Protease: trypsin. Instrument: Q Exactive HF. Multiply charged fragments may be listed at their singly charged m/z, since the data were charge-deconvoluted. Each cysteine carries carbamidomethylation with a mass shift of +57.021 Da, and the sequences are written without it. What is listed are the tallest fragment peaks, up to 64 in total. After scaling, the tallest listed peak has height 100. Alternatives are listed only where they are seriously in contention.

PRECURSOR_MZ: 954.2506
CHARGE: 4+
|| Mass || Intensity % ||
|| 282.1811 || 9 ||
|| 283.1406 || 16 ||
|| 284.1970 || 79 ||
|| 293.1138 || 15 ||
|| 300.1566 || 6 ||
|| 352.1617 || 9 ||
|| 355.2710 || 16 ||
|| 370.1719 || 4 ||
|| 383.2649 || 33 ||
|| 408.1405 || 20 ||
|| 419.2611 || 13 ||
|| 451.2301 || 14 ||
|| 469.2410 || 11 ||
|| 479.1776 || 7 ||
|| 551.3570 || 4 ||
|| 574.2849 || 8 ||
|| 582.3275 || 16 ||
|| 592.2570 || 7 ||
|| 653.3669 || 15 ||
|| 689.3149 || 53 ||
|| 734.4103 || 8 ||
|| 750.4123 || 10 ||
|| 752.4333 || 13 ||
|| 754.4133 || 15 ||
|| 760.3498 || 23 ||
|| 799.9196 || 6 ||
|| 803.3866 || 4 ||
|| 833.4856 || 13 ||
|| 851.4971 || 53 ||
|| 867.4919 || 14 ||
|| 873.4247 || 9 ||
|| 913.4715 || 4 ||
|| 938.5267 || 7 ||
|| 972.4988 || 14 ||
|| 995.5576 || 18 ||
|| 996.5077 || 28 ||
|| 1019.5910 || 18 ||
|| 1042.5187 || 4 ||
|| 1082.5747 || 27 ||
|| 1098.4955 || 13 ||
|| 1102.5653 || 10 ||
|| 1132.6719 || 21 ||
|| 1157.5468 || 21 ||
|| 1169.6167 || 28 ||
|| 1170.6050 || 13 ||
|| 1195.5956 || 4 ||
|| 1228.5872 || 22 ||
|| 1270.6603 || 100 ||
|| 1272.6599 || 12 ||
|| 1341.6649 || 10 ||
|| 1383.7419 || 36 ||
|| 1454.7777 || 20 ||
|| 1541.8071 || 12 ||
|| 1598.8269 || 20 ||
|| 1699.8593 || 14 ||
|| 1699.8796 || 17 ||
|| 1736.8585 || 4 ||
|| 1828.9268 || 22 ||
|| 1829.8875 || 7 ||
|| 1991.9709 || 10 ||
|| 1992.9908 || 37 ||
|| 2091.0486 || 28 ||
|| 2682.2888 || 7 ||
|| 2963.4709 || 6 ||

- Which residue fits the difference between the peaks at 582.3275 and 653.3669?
  Here the gap is 71.0394, a match for alanine (A) with its residue mass of 71.0371.

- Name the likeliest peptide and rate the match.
  VAIVPNASVPALYEDALVYETGSAITSSGALTAYSGKK
Estimated probability: 99%

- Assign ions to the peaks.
  PAL internal 282.18
PNA internal 283.14
b3 284.20
YE internal 293.11
DAL internal 300.16
a4 355.27
PNAS internal 370.17
b4 383.26
YED internal 408.14
y4 419.26
PNASV internal 469.24
YEDA internal 479.18
PALYE internal 574.28
y5 582.33
y6 653.37
PALYED internal 689.31
b8-H2O 734.41
b8 752.43
y7 754.41
y17++ 799.92
b9-H2O 833.49
b9 851.50
y8 867.49
y9 938.53
y10 995.56
y20++ 996.51
b11 1019.59
y11 1082.57
y22++ 1102.57
b12 1132.67
y12 1169.62
y24++ 1195.60
y13 1270.66
y26++ 1341.66
y14 1383.74
y15 1454.78
y16 1541.81
y17 1598.83
y18 1699.88
y19 1828.93
y20 1991.97
y21 2091.05
y26 2682.29
y29 2963.47

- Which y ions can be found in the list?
  y4, y5, y6, y7, y8, y9, y10, y11, y12, y13, y14, y15, y16, y17, y18, y19, y20, y21, y22, y24, y26 and y29.

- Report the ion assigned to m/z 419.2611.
  The peak at m/z 419.2611 is assigned to y4, which represents the last 4 residues (SGKK), charge 1+.